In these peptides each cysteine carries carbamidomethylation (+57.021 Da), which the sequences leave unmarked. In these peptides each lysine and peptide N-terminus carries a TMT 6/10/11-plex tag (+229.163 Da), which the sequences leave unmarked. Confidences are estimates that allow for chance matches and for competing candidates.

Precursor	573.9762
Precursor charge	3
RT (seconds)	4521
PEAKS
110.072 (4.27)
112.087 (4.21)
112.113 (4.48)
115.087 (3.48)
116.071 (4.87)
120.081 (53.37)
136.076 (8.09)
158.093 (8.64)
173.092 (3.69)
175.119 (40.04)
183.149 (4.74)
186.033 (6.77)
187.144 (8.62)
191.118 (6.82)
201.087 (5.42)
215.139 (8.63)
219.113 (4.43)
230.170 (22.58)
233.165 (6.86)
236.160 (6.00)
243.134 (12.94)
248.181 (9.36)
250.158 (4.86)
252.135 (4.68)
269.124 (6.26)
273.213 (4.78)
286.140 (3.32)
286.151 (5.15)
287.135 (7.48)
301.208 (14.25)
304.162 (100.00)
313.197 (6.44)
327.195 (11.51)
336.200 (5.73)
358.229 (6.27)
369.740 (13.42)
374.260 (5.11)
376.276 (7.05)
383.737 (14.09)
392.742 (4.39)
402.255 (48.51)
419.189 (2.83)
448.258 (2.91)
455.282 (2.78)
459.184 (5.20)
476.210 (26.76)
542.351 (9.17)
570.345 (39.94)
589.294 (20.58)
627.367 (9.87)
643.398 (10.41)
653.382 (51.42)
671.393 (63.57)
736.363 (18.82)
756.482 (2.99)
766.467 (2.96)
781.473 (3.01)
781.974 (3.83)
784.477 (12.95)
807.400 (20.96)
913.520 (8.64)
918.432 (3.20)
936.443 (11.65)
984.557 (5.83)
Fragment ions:
| m/z | ion |
|---|---|
| 175.119 | y1 |
| 304.162 | y2 |
| 419.189 | y3 |
| 476.210 | y4 |
| 589.294 | y5 |
| 736.363 | y6 |
| 807.400 | y7 |
| 936.443 | y8 |
| 301.208 | b1 |
| 402.255 | b2 |
| 570.345 | b4 |
| 671.393 | b5 |
| 784.477 | b6 |
| 913.520 | b7 |
| 984.557 | b8 |
| 158.093 | y1-NH3 |
| 286.151 | y2-H2O |
| 287.135 | y2-NH3 |
| 459.184 | y4-NH3 |
| 918.432 | y8-H2O |
| 653.382 | b5-H2O |
| 766.467 | b6-H2O |
| 273.213 | a1 |
| 374.260 | a2 |
| 542.351 | a4 |
| 643.398 | a5 |
| 756.482 | a6 |
| 173.092 | AT internal |
| 187.144 | TL-CO internal |
| 191.118 | AF-CO internal |
| 201.087 | EA internal |
| 215.139 | TL internal |
| 219.113 | AF internal |
| 243.134 | LE internal |
| 286.140 | LGD internal |
| 112.087 | immonium R-NH3 |
| 120.081 | immonium F |
| 230.170 | whole tag |
Best match: ATPATLEAFLGDER - 0.99
Formula: C73[13C]4H123N18[15N]O25
Calculated monoisotopic mass: 1718.9042 Da
Precursor error: +1.5 ppm
Cleavages seen: 12 of 13
Order not shown by the fragments: P3-A4

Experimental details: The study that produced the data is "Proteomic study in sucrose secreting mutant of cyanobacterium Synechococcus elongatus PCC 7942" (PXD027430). Biological source: Synechococcus elongatus PCC 7942 = FACHB-805. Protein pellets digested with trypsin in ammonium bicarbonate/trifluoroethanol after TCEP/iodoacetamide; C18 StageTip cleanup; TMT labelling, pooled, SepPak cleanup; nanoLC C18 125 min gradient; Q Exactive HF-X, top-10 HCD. The sample: strain: PCC 7942. The sample was digested using trypsin.